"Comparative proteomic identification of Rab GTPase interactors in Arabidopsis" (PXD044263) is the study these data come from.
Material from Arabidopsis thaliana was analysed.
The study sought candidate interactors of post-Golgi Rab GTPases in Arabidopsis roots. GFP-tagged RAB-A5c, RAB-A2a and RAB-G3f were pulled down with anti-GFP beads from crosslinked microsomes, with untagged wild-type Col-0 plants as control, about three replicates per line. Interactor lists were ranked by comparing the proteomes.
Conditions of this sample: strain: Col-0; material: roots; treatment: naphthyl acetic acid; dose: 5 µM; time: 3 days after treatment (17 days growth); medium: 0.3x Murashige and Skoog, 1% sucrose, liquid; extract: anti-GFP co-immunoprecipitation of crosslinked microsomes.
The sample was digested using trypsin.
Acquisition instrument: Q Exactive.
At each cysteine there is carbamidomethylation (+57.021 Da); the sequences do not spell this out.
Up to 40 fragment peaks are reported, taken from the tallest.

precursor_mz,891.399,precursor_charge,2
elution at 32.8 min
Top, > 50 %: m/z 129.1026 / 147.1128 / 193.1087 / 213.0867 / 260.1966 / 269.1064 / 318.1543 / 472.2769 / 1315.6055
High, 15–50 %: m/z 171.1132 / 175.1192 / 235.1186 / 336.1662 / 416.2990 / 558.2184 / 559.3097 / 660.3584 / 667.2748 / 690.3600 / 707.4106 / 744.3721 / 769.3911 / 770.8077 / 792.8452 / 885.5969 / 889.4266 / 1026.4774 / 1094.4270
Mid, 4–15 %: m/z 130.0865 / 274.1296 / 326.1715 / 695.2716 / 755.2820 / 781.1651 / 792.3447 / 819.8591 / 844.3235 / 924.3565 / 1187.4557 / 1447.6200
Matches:
- TPHMSAMHNDTSPDLK (99%)
Modifications: none
Elemental formula: C73H116N22O26S2
Monoisotopic mass: 1780.7873 Da
Explained intensity: 66%
Backbone bonds with an ion: 10 of 15
Protein match: Hexokinase-1 (HXK1, Q42525)
Protein's organism: Arabidopsis thaliana
Precursor neutral mass: 1780.783 Da
Order not fixed by the main ion series: T1-P2, S5-M7, N9-D10, P13-D14
Marked peaks:
| m/z | ion |
|---|---|
| 129.10 | y1-H2O |
| 130.09 | y1-NH3 |
| 147.11 | y1 |
| 171.11 | a2 |
| 213.09 | int PD |
| 235.12 | int PH |
| 260.20 | y2 |
| 269.11 | int HM |
| 318.15 | b3-H2O |
| 326.17 | int PDL |
| 336.17 | b3 |
| 472.28 | y4 |
| 559.31 | y5 |
| 660.36 | y6 |
| 792.34 | y14 2+ |
| 889.43 | y8 |
| 1026.48 | y9 |
| 1315.61 | y12 |